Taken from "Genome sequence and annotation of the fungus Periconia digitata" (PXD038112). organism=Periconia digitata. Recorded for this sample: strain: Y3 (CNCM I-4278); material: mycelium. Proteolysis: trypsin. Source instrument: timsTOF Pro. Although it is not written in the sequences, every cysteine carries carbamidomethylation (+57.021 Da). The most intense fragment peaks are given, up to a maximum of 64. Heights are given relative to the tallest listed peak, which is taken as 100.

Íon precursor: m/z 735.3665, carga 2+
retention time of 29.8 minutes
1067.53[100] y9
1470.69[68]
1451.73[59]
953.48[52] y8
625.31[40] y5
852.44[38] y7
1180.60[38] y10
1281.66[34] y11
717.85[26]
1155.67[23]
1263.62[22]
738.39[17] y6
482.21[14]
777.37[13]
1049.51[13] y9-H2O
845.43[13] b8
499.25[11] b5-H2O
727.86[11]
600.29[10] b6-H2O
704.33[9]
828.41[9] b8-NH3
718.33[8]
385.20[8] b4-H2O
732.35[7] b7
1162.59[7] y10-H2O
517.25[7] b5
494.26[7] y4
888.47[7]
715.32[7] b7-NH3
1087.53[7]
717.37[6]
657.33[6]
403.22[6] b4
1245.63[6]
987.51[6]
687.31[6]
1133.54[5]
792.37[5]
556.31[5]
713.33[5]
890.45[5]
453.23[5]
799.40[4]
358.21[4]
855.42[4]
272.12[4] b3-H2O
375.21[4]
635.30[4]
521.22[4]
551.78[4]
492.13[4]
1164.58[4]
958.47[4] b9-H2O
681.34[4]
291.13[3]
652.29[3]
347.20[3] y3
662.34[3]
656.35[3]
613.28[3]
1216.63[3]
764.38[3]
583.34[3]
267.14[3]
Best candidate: STTLNTNIMFATR
Match confidence: near certain
Could also be: nothing close
PTMs: none; Elemental formula: C62H104N18O21S; Calculated mass: 1468.7344 Da; Precursor error: -10.9 ppm; Bonds covered: 9 of 12; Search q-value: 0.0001; From protein: BAR domain-containing protein (PDIGIT_LOCUS10668, A0A9W4UKB9); Protein's organism: Periconia digitata; Observed mass: 1468.718 Da; Peptide ends: one end was not made by the enzyme; Stretches of unproven order: S1-T2, A11-R13